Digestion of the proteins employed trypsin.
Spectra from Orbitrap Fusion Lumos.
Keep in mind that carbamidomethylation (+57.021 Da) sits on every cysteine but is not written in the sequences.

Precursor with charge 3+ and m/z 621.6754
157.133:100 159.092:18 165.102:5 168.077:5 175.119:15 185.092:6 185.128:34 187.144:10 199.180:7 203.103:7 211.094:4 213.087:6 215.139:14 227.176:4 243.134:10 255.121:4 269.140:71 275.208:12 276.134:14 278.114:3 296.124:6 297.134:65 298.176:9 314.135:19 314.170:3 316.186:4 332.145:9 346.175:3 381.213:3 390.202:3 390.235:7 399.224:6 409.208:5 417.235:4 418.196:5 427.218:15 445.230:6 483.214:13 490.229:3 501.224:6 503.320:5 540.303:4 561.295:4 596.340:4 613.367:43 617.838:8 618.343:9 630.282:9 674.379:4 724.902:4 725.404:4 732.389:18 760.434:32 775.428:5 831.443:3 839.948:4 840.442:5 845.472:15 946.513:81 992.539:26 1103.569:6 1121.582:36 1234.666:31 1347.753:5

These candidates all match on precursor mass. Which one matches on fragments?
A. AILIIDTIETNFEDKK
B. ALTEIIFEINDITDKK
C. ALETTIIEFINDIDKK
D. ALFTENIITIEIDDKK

C, peptide ALETTIIEFINDIDKK.

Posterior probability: 99%
Matched peaks: a2 = 157.133, y9 = 1121.582, b2 = 185.128, y10 = 1234.666, y8 = 992.539, int. ETT-H2O = 314.135, y6 = 732.389, y7 = 845.472, y2 = 275.208, y5 = 618.343, int. TTI-H2O = 298.176, int. ETT = 332.145, y10++ = 617.838, y3 = 390.235, int. LETT = 445.230, y9-H2O = 1103.569, y11 = 1347.753, y4 = 503.320, y13++ = 775.428, y11++ = 674.379, y12++ M+1 = 725.404, y14++ = 839.948, y12++ = 724.902, y9++ = 561.295, int. TTI = 316.186, int. IEF = 390.202, b3 = 314.170, int. FIND = 490.229